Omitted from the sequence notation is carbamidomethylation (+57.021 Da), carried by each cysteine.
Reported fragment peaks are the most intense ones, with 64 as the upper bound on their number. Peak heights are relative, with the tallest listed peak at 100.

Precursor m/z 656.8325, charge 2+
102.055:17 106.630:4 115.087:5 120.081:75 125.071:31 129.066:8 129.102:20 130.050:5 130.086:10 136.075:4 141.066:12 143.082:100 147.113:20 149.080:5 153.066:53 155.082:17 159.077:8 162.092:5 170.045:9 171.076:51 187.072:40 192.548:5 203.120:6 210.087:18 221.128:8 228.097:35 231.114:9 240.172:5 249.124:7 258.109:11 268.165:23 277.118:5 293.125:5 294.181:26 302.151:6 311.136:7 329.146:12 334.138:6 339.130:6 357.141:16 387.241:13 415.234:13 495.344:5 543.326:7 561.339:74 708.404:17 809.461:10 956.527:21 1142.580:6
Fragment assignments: 147.113 y1 +K, 294.181 y2 +F, 561.339 y5 +PGL, 708.404 y6 +F, 809.461 y7 +T, 956.527 y8 +F, 1142.580 y10 +GE, 171.076 b2 +[+42.0106]-GA, 228.097 b3 +G, 357.141 b4 +E, 129.102 y1-18, 130.086 y1-17, 153.066 b2-18, 210.087 b3-18, 339.130 b4-18, 143.082 a2, 329.146 a4, 129.066 internal AG, 155.082 internal PG, 159.077 internal GE-28, 187.072 internal GE, 221.128 internal FT-28, 231.114 internal FT-18, 249.124 internal FT, 258.109 internal AGE, 268.165 internal PGL, 277.118 internal EF, 302.151 internal FPG, 334.138 internal GEF, 415.234 internal FPGL, 102.055 imm E, 120.081 imm F
Top hit: [+42.0106]-GAGEFTFPGLFK, 80%

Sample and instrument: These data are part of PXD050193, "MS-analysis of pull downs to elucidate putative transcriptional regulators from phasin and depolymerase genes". Sample species: Cupriavidus necator H16. The sample: strain: Re2058/pCB113 (derived from H16); material: promoter pull-down eluate from crude protein extract; medium: mineral salts medium with canola oil and urea; treatment: promoter DNA pull-down. Cleavage enzyme: trypsin. Analysis was carried out on Q Exactive HF. Fragment peaks have been charge-reduced to 1+ wherever their charge could be determined.